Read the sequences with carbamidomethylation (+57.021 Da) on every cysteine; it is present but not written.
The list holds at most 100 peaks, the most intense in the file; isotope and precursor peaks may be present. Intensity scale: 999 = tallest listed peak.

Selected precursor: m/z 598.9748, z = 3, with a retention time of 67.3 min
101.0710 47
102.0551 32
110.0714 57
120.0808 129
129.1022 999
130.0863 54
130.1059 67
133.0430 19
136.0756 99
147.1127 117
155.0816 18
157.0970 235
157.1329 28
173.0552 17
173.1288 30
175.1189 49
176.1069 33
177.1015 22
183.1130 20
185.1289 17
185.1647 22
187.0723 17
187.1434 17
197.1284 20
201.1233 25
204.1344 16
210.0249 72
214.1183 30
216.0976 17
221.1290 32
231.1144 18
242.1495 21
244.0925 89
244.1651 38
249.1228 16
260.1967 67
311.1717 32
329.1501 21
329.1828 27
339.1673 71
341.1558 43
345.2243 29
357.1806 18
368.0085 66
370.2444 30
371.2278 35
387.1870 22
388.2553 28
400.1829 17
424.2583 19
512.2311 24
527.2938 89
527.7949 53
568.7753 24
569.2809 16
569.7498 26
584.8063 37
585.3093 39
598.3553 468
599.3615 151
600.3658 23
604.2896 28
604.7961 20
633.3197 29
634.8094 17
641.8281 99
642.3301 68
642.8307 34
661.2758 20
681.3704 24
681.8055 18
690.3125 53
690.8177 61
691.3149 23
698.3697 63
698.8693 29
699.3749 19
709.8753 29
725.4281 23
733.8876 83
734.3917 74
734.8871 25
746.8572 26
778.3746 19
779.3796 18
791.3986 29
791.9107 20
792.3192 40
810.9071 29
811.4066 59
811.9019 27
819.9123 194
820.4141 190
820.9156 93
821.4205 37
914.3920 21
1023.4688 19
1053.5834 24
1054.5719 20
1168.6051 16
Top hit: GVGDAINN(deam)GRDHSIQIK - very strong, 99%
Molecular formula: C74H123N25O27
Mass error: +0.3 ppm
Bond coverage: 11 of 16
Protein match: Laminin subunit alpha-3 (LAMA3, Q16787)
Position in protein: 2669-2685
Observed mass: 1793.903 Da
Residues whose order the peaks leave open: G1-V2, G9-D11, H12-I14
Peak assignments: 147.11 y1, 260.20 y2, 388.26 y3, 725.43 y6, 1053.58 y9, 527.29 y9^2, 1168.61 y10, 584.81 y10^2, 641.83 y11^2, 698.37 y12^2, 733.89 y13^2, 791.40 y14^2, 819.91 y15^2, 157.10 b2, 214.12 b3, 400.18 b5, 130.09 y1-NH3, 370.24 y3-H2O, 371.23 y3-NH3, 633.32 y11-NH3^2, 810.91 y15-H2O^2, 811.41 y15-NH3^2, 129.10 a2, 157.13 AI-CO internal, 173.06 GD internal, 173.13 SI-CO internal, 183.11 SI-H2O internal, 185.13 AI internal, 187.07 DA internal, 201.12 SI internal, 242.15 IQ internal, 244.09 GDA internal, 311.17 SIQ-H2O internal, 329.18 SIQ internal, 101.07 immonium Q, 110.07 immonium H, 130.11 a2 M+1, 527.79 y9^2 M+1, 585.31 y10^2 M+1, 642.33 y11^2 M+1, 642.83 y11^2 M+2, 698.87 y12^2 M+1, 699.37 y12^2 M+2, 734.39 y13^2 M+1, 734.89 y13^2 M+2, 811.90 y15-NH3^2 M+1, 820.41 y15^2 M+1, 820.92 y15^2 M+2, 821.42 y15^2 M+3

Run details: Species sampled: Homo sapiens. Digest: trypsin. Peptides were fragmented with HCD.